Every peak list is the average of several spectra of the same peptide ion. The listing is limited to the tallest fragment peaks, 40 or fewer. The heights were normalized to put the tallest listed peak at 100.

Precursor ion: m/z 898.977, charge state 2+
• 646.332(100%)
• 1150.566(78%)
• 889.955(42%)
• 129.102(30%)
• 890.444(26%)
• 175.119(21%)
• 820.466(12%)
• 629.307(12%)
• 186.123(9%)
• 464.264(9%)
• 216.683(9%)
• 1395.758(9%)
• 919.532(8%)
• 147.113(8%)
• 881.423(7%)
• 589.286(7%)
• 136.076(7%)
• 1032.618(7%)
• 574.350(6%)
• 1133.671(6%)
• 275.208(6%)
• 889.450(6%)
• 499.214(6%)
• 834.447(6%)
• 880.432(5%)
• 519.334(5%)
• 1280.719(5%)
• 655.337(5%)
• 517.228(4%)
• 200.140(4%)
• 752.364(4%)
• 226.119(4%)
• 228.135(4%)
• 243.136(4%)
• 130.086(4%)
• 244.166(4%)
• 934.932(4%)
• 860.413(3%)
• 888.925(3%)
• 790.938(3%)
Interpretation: ESGKDFTLVSVDLMKK
Match confidence: near certain, 99%
Could also be: none
PTMs: none; Formula: C79H133N19O26S; Bond coverage: 11 of 15
Labelled peaks: 147.113 is y1; 275.208 is y2; 519.334 is y4; 820.466 is y7; 919.532 is y8; 1032.618 is y9; 1133.671 is y10; 1280.719 is y11; 1395.758 is y12; 790.938 is y14++; 834.447 is y15++; 517.228 is b5; 129.102 is y1-H2O; 130.086 is y1-NH3; 499.214 is b5-H2O; 860.413 is b8-H2O

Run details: The sample comes from Escherichia coli. The fragments were produced by HCD.